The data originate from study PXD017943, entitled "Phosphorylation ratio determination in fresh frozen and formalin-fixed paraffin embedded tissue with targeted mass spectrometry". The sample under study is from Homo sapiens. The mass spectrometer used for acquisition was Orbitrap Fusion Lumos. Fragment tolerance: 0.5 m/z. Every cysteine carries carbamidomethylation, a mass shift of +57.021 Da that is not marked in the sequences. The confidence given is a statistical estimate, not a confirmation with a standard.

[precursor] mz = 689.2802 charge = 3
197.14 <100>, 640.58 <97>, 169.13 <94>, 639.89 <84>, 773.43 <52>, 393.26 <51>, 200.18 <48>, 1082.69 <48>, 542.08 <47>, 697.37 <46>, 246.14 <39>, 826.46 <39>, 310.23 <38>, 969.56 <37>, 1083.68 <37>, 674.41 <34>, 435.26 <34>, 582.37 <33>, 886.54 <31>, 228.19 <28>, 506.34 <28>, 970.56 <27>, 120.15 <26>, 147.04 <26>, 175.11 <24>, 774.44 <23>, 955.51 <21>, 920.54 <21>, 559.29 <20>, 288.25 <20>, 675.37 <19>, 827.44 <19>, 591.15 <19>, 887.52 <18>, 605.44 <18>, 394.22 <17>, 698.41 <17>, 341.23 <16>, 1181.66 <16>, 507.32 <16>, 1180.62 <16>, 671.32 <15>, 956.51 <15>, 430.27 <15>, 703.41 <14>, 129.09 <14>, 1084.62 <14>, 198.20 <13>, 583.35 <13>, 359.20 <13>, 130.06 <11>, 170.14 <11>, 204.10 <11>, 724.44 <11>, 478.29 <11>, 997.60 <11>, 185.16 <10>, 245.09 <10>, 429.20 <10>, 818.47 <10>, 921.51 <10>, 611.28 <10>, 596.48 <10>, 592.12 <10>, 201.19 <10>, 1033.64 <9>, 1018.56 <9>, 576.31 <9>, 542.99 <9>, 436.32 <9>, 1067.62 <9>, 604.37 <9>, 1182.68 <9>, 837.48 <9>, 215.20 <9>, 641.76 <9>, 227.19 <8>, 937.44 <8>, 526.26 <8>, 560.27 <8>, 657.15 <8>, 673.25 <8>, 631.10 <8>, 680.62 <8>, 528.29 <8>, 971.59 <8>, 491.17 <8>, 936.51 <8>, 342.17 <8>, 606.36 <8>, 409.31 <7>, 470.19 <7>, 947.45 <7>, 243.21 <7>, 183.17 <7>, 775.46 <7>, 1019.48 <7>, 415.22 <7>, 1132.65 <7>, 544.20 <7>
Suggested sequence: DPT[Phospho]LDPS[Phospho]LM[Oxidation]EMTEAALR
Confidence in the match: 65%
Competing matches: DPT[Phospho]LDPSLM[Oxidation]EMT[Phospho]EAALR [20%]; DPTLDPS[Phospho]LM[Oxidation]EMT[Phospho]EAALR [5%]
Same sequence; the site is what is uncertain.
Taxon: Homo sapiens
Neutral mass: 2064.819 Da
Annotation under the best match:
175.11,y1
185.16,a2
288.25,y2
341.23,y3-H2O
359.20,y3
409.31,b4-H3PO4
430.27,y4
491.17,b8-H2O(2+)
559.29,y5
560.27,y5 M+1
591.15,y10(2+)
674.41,y11(2+)
920.54,y8
921.51,y8 M+1
1067.62,y9
1180.62,y10